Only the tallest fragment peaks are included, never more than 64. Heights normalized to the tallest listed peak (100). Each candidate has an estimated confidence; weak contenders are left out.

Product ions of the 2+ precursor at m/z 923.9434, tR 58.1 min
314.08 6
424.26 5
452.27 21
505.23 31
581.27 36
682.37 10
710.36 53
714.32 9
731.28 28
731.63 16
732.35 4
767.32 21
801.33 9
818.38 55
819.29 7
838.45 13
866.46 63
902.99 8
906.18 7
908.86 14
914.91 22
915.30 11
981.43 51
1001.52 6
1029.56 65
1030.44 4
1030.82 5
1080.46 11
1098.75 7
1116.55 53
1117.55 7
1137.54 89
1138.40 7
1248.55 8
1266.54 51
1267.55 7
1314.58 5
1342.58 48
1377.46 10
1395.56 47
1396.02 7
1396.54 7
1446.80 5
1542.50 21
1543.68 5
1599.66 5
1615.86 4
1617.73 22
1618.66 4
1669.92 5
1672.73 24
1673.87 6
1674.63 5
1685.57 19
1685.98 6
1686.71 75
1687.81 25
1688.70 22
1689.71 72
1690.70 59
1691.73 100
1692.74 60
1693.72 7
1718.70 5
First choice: [TMTpro]-FEEGVYSPESNER [very high, 99%]
Mods: a TMTpro tag on the N-terminus | Molecular formula: C74[13C]7H120N18[15N]2O29 | Precursor error: +0.9 ppm | Explained intensity: 58% | Cleavages seen: 10 of 12 | Protein match: Mycothiol-dependent maleylpyruvate isomerase metal-binding domain-containing protein (KY5_3651c, A0A291QAF0) | Species: Streptomyces formicae | Measured neutral mass: 1845.872 Da | Residues whose order the peaks leave open: P8-E9, S10-N11
Matched peaks:
505.23 y4
731.28 y6
818.38 y7
981.43 y8
1080.46 y9
1137.54 y10
1266.54 y11
1395.56 y12
452.27 b1
581.27 b2
710.36 b3
767.32 b4
866.46 b5
1029.56 b6
1116.55 b7
1342.58 b9
1543.68 b11
1672.73 b12
714.32 y6-NH3
801.33 y7-NH3
1248.55 y11-H2O
424.26 a1
682.37 a3
838.45 a5
1001.52 a6
1314.58 a9
914.91 prec-H2O²⁺
819.29 y7+i
1030.44 b6+i
1117.55 b7+i
1138.40 y10+i
1267.55 y11+i
1673.87 b12+i

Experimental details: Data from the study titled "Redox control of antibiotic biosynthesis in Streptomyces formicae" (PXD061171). Species sampled: Streptomyces formicae. Sample details: material: whole-cell biomass; medium: SFM agar; time: 5 days growth. Peptides were produced with trypsin as the protease. The mass spectrometer used was Orbitrap Eclipse, with CID as the fragmentation method. Fragments were measured at unit resolution, so match them within 0.5 m/z.